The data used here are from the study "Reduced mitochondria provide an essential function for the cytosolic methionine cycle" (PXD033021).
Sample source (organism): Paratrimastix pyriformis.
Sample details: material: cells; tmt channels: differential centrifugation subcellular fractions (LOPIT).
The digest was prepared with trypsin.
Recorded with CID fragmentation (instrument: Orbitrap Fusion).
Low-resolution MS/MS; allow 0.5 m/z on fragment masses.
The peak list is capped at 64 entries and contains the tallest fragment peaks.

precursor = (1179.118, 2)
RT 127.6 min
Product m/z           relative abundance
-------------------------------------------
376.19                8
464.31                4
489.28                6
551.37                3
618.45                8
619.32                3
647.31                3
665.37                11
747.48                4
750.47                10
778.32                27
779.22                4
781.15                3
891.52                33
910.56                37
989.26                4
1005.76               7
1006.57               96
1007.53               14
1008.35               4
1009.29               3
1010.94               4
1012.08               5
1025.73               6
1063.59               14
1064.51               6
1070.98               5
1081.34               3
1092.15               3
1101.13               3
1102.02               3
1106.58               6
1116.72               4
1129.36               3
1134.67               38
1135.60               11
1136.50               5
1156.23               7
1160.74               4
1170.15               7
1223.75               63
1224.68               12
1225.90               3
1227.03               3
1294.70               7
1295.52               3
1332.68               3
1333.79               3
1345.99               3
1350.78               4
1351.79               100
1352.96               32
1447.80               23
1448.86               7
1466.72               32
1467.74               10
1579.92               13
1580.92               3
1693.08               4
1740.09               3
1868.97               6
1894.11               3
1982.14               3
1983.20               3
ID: [TMT6plex]-SFSNLIDGAPTDYEEIK[TMT6plex]
Reliability: 99%
Could also be: nothing close
Modified residues: a TMT 6/10/11-plex tag on the N-terminus and a TMT 6/10/11-plex tag on K17 | Theoretical neutral mass: 2356.2204 Da | Share of listed intensity explained: 87% | Backbone bonds with an ion: 14 of 16 | Taxon: Paratrimastix pyriformis
Ion assignments: [(376.19, "y1"), (464.31, "b2"), (489.28, "y2"), (551.37, "b3"), (618.45, "y3"), (619.32, "y3 isotope"), (647.31, "b4-H2O"), (665.37, "b4"), (747.48, "y4"), (750.47, "a5"), (778.32, "b5"), (779.22, "b5 isotope"), (891.52, "b6"), (910.56, "y5"), (1006.57, "b7"), (1012.08, "y16-H2O 2+"), (1025.73, "y6"), (1063.59, "b8"), (1064.51, "b8 isotope"), (1106.58, "a9"), (1116.72, "b9-H2O"), (1134.67, "b9"), (1135.60, "b9 isotope"), (1170.15, "p-H2O 2+"), (1223.75, "y8"), (1224.68, "y8 isotope"), (1294.70, "y9"), (1295.52, "y9 isotope"), (1332.68, "b11"), (1351.79, "y10"), (1352.96, "y10 isotope"), (1447.80, "b12"), (1466.72, "y11"), (1467.74, "y11 isotope"), (1579.92, "y12"), (1580.92, "y12 isotope"), (1868.97, "b15"), (1894.11, "y15"), (1982.14, "b16"), (1983.20, "b16 isotope")]